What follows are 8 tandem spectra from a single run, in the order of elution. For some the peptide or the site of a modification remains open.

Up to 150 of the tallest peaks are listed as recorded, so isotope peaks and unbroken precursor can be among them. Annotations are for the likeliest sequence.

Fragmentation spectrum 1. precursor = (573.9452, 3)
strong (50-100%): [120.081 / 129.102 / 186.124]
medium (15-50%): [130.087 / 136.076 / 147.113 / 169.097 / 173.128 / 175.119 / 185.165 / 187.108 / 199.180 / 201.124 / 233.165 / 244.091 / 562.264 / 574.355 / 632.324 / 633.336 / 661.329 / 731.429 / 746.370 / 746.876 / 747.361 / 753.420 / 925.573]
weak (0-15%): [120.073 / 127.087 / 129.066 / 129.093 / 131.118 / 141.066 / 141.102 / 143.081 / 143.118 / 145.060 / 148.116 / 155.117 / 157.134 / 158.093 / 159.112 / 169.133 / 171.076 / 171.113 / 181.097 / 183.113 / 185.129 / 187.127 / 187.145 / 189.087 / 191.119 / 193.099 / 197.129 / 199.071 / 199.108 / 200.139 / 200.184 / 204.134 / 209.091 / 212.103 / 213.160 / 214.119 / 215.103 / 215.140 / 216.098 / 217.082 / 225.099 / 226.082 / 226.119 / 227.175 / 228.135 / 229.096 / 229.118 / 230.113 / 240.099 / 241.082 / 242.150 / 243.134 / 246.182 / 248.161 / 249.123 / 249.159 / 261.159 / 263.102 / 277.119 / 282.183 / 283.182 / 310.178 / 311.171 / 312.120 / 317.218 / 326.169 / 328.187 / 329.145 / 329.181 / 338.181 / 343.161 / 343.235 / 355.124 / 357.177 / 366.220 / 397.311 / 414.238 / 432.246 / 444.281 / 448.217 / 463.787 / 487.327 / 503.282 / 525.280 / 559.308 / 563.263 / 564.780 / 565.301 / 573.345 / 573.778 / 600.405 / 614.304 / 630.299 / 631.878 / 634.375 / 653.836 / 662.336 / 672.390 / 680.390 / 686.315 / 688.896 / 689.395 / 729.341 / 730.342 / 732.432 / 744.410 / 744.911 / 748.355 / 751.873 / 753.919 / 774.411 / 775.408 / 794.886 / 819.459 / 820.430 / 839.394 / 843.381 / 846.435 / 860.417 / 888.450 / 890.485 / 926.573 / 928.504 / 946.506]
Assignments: 147.113 = y1 +K, 317.218 = y3 +GI, 159.112 = y3++, 432.246 = y4 +N[Deamidated], 503.282 = y5 +A, 632.324 = y6 +E, 746.370 = y7 +N, 242.150 = b2 +IQ, 357.177 = b3 +D, 860.417 = b8, 129.102 = y1-H2O, 130.087 = y1-NH3, 414.238 = y4-H2O, 729.341 = y7-NH3, 843.381 = b8-NH3, 329.181 = a3, 244.091 = DGA internal, 343.161 = DIN internal, 120.081 = imm F, 148.116 = y1 13C, 730.342 = y7-NH3 13C
Candidate sequences:
  IQDGAFDINNEAN[Deamidated]GIK, probability 0.99
Matched intensity: 25%

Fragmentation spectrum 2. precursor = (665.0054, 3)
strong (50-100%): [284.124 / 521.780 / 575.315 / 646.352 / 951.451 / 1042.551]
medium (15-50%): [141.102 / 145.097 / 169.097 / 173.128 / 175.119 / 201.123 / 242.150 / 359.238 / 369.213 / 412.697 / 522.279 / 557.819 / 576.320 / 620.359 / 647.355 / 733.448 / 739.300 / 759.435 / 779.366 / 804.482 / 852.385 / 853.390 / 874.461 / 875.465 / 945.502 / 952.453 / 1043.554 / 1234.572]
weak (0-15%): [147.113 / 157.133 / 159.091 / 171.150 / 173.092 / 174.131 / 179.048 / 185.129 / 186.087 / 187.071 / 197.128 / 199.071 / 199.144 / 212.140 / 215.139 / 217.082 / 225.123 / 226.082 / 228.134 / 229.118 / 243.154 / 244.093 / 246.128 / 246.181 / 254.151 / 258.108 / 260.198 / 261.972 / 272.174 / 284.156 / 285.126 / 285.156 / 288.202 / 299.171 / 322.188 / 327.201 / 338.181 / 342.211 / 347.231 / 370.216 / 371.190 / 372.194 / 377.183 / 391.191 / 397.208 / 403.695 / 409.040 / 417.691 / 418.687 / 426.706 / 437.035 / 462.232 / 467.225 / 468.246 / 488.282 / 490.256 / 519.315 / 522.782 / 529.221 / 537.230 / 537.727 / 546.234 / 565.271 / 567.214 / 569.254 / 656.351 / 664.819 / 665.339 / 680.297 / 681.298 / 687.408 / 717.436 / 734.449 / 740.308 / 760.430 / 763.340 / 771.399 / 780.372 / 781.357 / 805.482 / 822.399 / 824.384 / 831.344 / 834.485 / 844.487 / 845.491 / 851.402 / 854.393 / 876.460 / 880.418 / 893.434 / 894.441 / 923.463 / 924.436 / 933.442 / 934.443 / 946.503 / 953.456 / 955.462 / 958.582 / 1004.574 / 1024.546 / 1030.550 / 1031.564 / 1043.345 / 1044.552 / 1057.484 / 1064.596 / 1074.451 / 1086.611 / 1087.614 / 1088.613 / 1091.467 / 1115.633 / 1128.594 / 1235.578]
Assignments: 175.119 = y1 +R, 288.202 = y2 +I, 359.238 = y3 +A, 488.282 = y4 +E, 575.315 = y5 +S, 646.352 = y6 +A, 759.435 = y7 +I, 874.461 = y8 +D, 945.502 = y9 +A, 1042.551 = y10 +P, 521.780 = y10++, 173.092 = b2 +AT, 739.300 = b7, 852.385 = b8 +L, 951.451 = b9 +V, 1234.572 = b12 +PAD, 342.211 = y3-NH3, 1024.546 = y10-H2O, 417.691 = b8-H2O++, 933.442 = b9-H2O, 467.225 = b9-H2O++, 145.097 = a2, 824.384 = a8, 923.463 = a9, 141.102 = PA-CO internal, 157.133 = IA-CO internal, 169.097 = PA internal, 185.129 = IA internal, 187.071 = GE internal, 197.128 = VP internal, 199.071 = TN[Deamidated]-H2O internal, 201.123 = DI-CO internal, 217.082 = TN[Deamidated] internal, 229.118 = DI internal, 242.150 = QL internal, 284.124 = PAD internal, 371.190 = ADIA internal, 397.208 = PADI internal, 468.246 = PADIA internal, 243.154 = QL internal 13C, 285.126 = PAD internal 13C, 522.279 = y10++ 13C, 522.782 = y10++ 13C2, 576.320 = y5 13C, 647.355 = y6 13C, 740.308 = b7 13C, 853.390 = b8 13C, 854.393 = b8 13C2, 875.465 = y8 13C, 934.443 = b9-H2O 13C, 946.503 = y9 13C, 952.453 = b9 13C, 953.456 = b9 13C2, 1043.554 = y10 13C, 1044.552 = y10 13C2, 1235.578 = b12 13C
Candidate sequences:
  ATN[Deamidated]GEHQLVPADIASEAIR, probability 0.90
Matched intensity: 66%

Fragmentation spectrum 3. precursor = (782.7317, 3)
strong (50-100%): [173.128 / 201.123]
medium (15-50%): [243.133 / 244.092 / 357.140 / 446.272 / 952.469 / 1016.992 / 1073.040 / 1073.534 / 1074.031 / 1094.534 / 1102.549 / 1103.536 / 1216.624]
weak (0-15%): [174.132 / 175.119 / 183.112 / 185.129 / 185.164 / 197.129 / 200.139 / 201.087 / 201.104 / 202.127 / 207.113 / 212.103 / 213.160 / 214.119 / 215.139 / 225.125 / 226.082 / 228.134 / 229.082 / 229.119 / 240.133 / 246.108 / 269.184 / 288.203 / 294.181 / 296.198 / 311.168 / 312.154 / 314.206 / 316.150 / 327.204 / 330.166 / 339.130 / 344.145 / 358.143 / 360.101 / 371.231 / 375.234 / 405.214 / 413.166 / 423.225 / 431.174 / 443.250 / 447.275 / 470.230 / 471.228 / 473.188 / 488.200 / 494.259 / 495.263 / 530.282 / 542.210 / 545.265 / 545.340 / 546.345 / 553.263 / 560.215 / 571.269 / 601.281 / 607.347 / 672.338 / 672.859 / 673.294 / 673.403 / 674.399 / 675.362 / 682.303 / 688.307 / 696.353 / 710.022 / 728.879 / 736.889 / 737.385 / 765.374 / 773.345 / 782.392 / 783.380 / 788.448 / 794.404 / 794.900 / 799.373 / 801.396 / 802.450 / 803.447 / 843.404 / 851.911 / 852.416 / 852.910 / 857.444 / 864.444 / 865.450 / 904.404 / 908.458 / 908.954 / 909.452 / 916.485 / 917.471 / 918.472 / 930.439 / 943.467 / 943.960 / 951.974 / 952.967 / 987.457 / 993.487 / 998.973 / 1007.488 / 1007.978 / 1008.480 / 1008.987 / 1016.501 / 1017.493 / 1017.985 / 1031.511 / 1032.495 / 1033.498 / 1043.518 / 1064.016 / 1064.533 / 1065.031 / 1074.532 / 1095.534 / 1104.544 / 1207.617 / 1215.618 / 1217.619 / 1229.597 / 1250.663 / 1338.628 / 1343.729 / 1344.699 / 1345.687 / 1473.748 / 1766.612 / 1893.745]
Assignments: 175.119 = y1 +R, 288.203 = y2 +L, 375.234 = y3 +S, 446.272 = y4 +A, 545.340 = y5 +V, 673.403 = y6 +Q, 802.450 = y7 +E, 917.471 = y8 +N[Deamidated], 1032.495 = y9 +D, 1103.536 = y10 +A, 1216.624 = y11 +L, 1344.699 = y12 +K, 672.859 = y12++, 1473.748 = y13 +E, 737.385 = y13++, 794.900 = y14++ +D, 852.416 = y15++ +D, 908.954 = y16++ +L, 952.469 = y17++ +S, 1016.992 = y18++ +E, 1073.534 = y19++ +L, 201.123 = b2 +TV, 314.206 = b3 +L, 443.250 = b4 +E, 530.282 = b5 +S, 728.879 = y13-NH3++, 843.404 = y15-H2O++, 943.467 = y17-H2O++, 1007.978 = y18-H2O++, 1064.533 = y19-H2O++, 183.112 = b2-H2O, 296.198 = b3-H2O, 173.128 = a2, 185.129 = LA internal, 185.164 = VL-CO internal, 200.139 = QV-CO internal, 213.160 = VL internal, 215.139 = LE-CO internal, 225.125 = LE-H2O internal, 228.134 = QV internal, 229.119 = LD internal, 243.133 = LE internal, 312.154 = LES-H2O internal, 316.150 = SLD internal, 330.166 = LES internal, 344.145 = LDD internal, 360.101 = DDE internal, 371.231 = EKL internal, 431.174 = SLDD internal, 473.188 = LDDE internal, 488.200 = DDEK internal, 174.132 = a2 13C, 202.127 = b2 13C, 447.275 = y4 13C, 546.345 = y5 13C, 803.447 = y7 13C, 852.910 = y15++ 13C, 909.452 = y16++ 13C, 918.472 = y8 13C, 943.960 = y17-H2O++ 13C, 952.967 = y17++ 13C, 1008.480 = y18-H2O++ 13C, 1008.987 = y18-H2O++ 13C2, 1017.493 = y18++ 13C, 1033.498 = y9 13C, 1065.031 = y19-H2O++ 13C, 1074.031 = y19++ 13C, 1074.532 = y19++ 13C2, 1104.544 = y10 13C, 1217.619 = y11 13C
Candidate sequences:
  TVLESLDDEKLADN[Deamidated]EQVASLR, probability 0.50
  TVLESLDDEKLADNEQVASLR isolated at M+1, probability 0.35

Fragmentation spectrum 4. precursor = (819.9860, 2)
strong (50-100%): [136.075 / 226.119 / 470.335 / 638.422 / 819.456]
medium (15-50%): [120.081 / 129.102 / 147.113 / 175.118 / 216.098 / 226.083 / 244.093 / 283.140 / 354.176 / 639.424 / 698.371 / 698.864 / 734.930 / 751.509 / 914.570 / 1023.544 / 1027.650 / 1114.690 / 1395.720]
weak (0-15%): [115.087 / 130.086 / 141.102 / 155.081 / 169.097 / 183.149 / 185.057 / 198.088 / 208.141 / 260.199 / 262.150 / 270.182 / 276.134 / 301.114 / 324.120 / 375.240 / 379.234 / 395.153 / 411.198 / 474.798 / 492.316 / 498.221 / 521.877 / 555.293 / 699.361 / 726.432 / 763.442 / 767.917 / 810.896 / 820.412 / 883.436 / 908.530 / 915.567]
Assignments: 147.113 = y1 +K, 260.199 = y2 +L, 470.335 = y4 +PL, 638.422 = y6 +PA, 751.509 = y7 +I, 914.570 = y8 +Y, 1027.650 = y9 +L, 1114.690 = y10 +S, 129.102 = y1-H2O, 130.086 = y1-NH3, 283.140 = GPQ internal, 354.176 = PQQ internal, 379.234 = IPAP internal, 411.198 = GPQQ internal, 492.316 = PAPLL internal, 136.075 = imm Y, 639.424 = y6 13C, 915.567 = y8 13C
Candidate sequences:
  IGPQQSLYIPAPLLK isolated at M+1, probability 0.95
Matched intensity: 45%

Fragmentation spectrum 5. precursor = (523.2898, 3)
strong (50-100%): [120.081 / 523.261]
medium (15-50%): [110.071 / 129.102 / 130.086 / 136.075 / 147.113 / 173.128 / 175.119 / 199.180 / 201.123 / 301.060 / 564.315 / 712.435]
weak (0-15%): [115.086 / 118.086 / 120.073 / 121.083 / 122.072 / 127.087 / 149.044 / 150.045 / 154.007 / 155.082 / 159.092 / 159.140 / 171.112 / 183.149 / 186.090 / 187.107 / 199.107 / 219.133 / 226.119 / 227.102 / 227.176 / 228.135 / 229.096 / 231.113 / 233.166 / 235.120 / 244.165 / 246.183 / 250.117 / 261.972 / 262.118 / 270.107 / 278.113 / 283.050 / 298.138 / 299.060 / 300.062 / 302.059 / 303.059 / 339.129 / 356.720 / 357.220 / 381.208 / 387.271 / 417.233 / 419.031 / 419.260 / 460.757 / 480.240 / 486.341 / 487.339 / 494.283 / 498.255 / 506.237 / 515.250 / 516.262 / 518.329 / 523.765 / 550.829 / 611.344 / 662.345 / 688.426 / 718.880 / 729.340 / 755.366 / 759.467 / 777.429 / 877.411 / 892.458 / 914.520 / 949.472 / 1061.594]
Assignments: 175.119 = y1 +R, 387.271 = y3 +VL, 486.341 = y4 +V, 712.435 = y6 +PE, 356.720 = y6++, 914.520 = y8 +MA, 1061.594 = y9 +F, 171.112 = b2 +IG, 718.880 = y13-NH3++, 244.165 = a3, 298.138 = APE internal, 110.071 = imm H, 120.081 = imm F, 121.083 = imm F 13C, 357.220 = y6++ 13C
Candidate sequences:
  IGTPHFMAPEVVLR isolated at M+1, probability 0.99
Matched intensity: 28%

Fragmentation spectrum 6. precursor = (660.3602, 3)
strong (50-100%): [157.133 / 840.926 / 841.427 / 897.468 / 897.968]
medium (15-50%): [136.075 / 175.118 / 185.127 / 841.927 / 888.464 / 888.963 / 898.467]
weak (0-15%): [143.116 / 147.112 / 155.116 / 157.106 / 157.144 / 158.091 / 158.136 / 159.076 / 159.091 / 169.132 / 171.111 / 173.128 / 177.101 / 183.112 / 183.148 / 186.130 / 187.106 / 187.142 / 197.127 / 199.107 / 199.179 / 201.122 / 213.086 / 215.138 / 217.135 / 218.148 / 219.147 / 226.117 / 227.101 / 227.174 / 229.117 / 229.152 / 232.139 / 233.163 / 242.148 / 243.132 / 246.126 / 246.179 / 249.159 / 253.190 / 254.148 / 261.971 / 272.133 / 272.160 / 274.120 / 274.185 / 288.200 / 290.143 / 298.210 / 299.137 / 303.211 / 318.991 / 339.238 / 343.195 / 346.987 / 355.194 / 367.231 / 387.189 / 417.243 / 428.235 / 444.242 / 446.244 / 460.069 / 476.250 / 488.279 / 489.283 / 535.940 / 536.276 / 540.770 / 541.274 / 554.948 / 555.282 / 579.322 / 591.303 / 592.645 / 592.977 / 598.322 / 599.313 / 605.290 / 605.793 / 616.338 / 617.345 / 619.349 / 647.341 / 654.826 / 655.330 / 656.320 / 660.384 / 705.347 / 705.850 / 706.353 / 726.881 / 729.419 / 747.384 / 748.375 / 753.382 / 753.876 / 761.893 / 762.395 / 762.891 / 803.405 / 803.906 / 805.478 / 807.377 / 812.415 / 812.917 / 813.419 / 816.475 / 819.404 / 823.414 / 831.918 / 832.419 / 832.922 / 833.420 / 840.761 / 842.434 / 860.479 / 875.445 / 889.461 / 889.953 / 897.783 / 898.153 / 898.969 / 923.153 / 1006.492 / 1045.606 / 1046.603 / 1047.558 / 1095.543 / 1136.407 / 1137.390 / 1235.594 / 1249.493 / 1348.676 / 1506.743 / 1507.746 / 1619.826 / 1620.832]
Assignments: 175.118 = y1 +R, 290.143 = y2 +D, 446.244 = y3 +R, 476.250 = y7++, 540.770 = y8++ +E, 605.290 = y9++ +E, 654.826 = y10++ +V, 705.347 = y11++ +T, 761.893 = y12++ +L, 812.415 = y13++ +T, 840.926 = y14++ +G, 897.468 = y15++ +L, 185.127 = b2 +AI, 298.210 = b3 +L, 157.106 = y1-H2O, 158.091 = y1-NH3, 272.133 = y2-H2O, 428.235 = y3-H2O, 753.382 = y12-NH3++, 803.405 = y13-H2O++, 831.918 = y14-H2O++, 832.419 = y14-NH3++, 888.464 = y15-H2O++, 157.133 = a2, 143.116 = LG-CO internal, 159.076 = GT internal, 171.111 = LG internal, 173.128 = TV-CO internal, 183.112 = TV-H2O internal, 187.142 = TL-CO internal, 197.127 = TL-H2O internal, 199.179 = IL-CO internal, 201.122 = TV internal, 215.138 = TL internal, 227.174 = IL internal, 229.117 = VE internal, 254.148 = LGT-H2O internal, 272.160 = LGT internal, 136.075 = imm Y, 158.136 = a2 13C, 186.130 = b2 13C, 541.274 = y8++ 13C, 605.793 = y9++ 13C, 655.330 = y10++ 13C, 705.850 = y11++ 13C, 706.353 = y11++ 13C2, 762.395 = y12++ 13C, 762.891 = y12++ 13C2, 803.906 = y13-H2O++ 13C, 812.917 = y13++ 13C, 813.419 = y13++ 13C2, 832.922 = y14-NH3++ 13C, 833.420 = y14-NH3++ 13C2, 841.427 = y14++ 13C, 841.927 = y14++ 13C2, 842.434 = y14++ 13C3, 888.963 = y15-H2O++ 13C, 889.461 = y15-H2O++ 13C2, 897.968 = y15++ 13C, 898.467 = y15++ 13C2, 898.969 = y15++ 13C3
Candidate sequences:
  AILGTLTVEEVYKDRDR isolated at M+1, probability 0.99
Matched intensity: 77%

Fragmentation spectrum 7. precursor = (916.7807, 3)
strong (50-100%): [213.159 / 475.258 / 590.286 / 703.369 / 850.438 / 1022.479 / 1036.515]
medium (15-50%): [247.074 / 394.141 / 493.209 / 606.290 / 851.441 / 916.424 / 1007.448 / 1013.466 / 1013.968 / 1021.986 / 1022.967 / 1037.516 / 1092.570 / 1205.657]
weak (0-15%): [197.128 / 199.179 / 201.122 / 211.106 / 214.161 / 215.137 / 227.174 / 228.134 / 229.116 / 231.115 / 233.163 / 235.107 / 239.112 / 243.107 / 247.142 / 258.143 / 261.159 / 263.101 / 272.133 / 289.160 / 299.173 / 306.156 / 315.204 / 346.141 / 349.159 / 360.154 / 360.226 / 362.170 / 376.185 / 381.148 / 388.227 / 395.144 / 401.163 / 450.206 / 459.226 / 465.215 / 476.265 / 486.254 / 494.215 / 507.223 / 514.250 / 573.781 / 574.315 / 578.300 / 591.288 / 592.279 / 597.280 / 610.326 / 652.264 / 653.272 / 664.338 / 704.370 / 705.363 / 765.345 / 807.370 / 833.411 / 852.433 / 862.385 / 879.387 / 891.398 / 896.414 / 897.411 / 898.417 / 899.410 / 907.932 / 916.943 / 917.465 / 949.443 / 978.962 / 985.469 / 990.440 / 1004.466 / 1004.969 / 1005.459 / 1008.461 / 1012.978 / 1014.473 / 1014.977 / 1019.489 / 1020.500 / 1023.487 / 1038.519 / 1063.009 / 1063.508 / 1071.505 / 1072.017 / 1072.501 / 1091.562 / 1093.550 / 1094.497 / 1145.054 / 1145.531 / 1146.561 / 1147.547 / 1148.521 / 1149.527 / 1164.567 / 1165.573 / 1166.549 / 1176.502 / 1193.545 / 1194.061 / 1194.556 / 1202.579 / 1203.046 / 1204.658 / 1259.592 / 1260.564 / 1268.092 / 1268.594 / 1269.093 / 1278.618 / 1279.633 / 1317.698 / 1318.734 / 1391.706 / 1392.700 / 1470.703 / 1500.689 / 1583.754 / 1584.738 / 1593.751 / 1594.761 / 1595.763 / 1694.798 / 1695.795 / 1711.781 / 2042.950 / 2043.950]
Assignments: 289.160 = y2 +NR, 388.227 = y3 +V, 475.258 = y4 +S, 590.286 = y5 +D, 703.369 = y6 +I, 850.438 = y7 +F, 1036.515 = y8 +W, 1164.567 = y9 +Q, 1278.618 = y10 +N, 1391.706 = y11 +L, 1593.751 = y13 +SD, 1694.798 = y14 +T, 2042.950 = y17 +PNH, 1021.986 = y17++, 1071.505 = y18++ +V, 1145.054 = y19++ +F, 1202.579 = y20++ +D, 1268.092 = y21++ +M, 213.159 = b2 +LV, 459.226 = b4 +MD, 606.290 = b5 +F, 705.363 = b6 +V, 1583.754 = b14, 1711.781 = b15 +Q, 949.443 = b16++ +W, 1022.967 = b17++ +F, 272.133 = y2-NH3, 833.411 = y7-NH3, 1019.489 = y8-NH3, 1146.561 = y9-H2O, 1147.547 = y9-NH3, 573.781 = y9-H2O++, 907.932 = y15-NH3++, 1012.978 = y17-H2O++, 1013.466 = y17-NH3++, 1063.009 = y18-NH3++, 1193.545 = y20-H2O++, 1259.592 = y21-NH3++, 578.300 = a5, 197.128 = VP internal, 201.122 = DL-CO internal, 228.134 = LN internal, 229.116 = DL internal, 231.115 = VM internal, 233.163 = FI-CO internal, 235.107 = DF-CO internal, 239.112 = HT internal, 243.107 = NQ internal, 247.074 = MD internal, 247.142 = FV internal, 261.159 = FI internal, 263.101 = DF internal, 346.141 = VMD internal, 349.159 = PNH internal, 362.170 = DFV internal, 376.185 = FID internal, 394.141 = MDF internal, 450.206 = PNHT internal, 493.209 = VMDF internal, 652.264 = PNHTSD internal, 214.161 = b2 13C, 395.144 = MDF internal 13C, 476.265 = y4 13C, 494.215 = VMDF internal 13C, 591.288 = y5 13C, 653.272 = PNHTSD internal 13C, 704.370 = y6 13C, 851.441 = y7 13C, 1013.968 = y17-NH3++ 13C, 1014.473 = y17-NH3++ 13C2, 1014.977 = y17-NH3++ 13C3, 1020.500 = y8-NH3 13C, 1022.479 = y17++ 13C, 1037.516 = y8 13C, 1038.519 = y8 13C2, 1063.508 = y18-NH3++ 13C, 1165.573 = y9 13C, 1268.594 = y21++ 13C, 1269.093 = y21++ 13C2, 1392.700 = y11 13C, 1594.761 = y13 13C, 1595.763 = y13 13C2, 1695.795 = y14 13C, 2043.950 = y17 13C
Candidate sequences:
  LVMDFVPNHTSDLNQWFIDSVNR isolated at M+1, probability 0.99
Matched intensity: 74%

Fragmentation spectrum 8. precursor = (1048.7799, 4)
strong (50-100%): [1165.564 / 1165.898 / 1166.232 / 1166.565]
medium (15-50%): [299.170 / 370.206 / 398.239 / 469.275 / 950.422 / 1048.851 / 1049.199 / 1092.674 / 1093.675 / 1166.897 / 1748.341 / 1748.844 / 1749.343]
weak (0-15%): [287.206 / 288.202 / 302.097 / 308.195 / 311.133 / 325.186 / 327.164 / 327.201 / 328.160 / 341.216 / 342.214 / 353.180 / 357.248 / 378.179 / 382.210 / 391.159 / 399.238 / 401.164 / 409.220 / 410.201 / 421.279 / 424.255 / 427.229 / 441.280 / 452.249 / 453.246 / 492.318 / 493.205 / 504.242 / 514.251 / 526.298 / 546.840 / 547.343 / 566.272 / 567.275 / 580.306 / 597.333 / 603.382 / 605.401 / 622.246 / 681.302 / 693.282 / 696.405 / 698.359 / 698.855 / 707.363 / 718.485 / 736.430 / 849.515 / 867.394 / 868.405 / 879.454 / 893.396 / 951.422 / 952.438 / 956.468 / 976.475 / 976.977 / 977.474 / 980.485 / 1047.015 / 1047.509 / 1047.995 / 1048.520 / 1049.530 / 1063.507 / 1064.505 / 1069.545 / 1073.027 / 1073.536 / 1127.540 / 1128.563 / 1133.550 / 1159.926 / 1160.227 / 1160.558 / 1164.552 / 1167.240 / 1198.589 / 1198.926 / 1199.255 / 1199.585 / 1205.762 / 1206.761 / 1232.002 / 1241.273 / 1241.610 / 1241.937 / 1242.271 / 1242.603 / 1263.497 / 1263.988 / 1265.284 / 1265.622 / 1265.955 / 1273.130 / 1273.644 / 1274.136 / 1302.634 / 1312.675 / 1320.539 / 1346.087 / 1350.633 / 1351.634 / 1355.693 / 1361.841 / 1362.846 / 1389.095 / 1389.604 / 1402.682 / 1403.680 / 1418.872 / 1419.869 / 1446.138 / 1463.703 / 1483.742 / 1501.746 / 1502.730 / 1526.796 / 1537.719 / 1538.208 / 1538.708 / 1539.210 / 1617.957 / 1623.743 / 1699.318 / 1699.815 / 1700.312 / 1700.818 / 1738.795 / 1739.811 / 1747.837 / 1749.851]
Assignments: 378.179 = y3 +C[Carbamidomethyl]AK, 493.205 = y4 +D, 622.246 = y5 +E, 693.282 = y6 +A, 893.396 = y8 +SI, 950.422 = y9 +G, 1063.507 = y10 +I, 1164.552 = y11 +T, 1350.633 = y12 +W, 1463.703 = y13 +L, 1623.743 = y14 +C[Carbamidomethyl], 1047.015 = y18++, 1389.095 = y24++, 1537.719 = y27++ +ALL, 1699.318 = y30++ +PLI, 1747.837 = y31++ +P, 1165.564 = y31+++, 1198.589 = y32+++ +V, 1241.273 = y34+++ +GA, 398.239 = b4, 469.275 = b5 +A, 526.298 = b6 +G, 597.333 = b7 +A, 696.405 = b8 +V, 452.249 = b5-NH3, 580.306 = b7-NH3, 441.280 = a5, 299.170 = VQA internal, 308.195 = PPL internal, 325.186 = GAVP internal, 327.201 = VVQ internal, 328.160 = QAGA internal, 421.279 = PPLI internal, 492.318 = PPLIA internal, 605.401 = PPLIAL internal, 951.422 = y9 13C, 1047.509 = y18++ 13C, 1064.505 = y10 13C, 1165.898 = y31+++ 13C, 1166.232 = y31+++ 13C2, 1166.565 = y31+++ 13C3, 1198.926 = y32+++ 13C, 1199.255 = y32+++ 13C2, 1199.585 = y32+++ 13C3, 1241.610 = y34+++ 13C, 1241.937 = y34+++ 13C2, 1242.271 = y34+++ 13C3, 1351.634 = y12 13C, 1389.604 = y24++ 13C, 1538.208 = y27++ 13C, 1538.708 = y27++ 13C2, 1539.210 = y27++ 13C3, 1699.815 = y30++ 13C, 1700.312 = y30++ 13C2, 1700.818 = y30++ 13C3, 1748.341 = y31++ 13C, 1748.844 = y31++ 13C2, 1749.343 = y31++ 13C3
Candidate sequences:
  AVVQAGAVPPLIALLSHDDDDVKQNC[Carbamidomethyl]LWTIGSIAEDC[Carbamidomethyl]AK isolated at M+2, probability 0.98
Matched intensity: 57%

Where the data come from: Sample source (organism): Trichoplax sp. H2. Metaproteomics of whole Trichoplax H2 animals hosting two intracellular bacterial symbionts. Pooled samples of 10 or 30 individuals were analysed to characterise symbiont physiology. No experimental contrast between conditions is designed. Recorded for this sample: material: whole animals. Digestion enzyme: trypsin. Instrument: Q Exactive, HCD.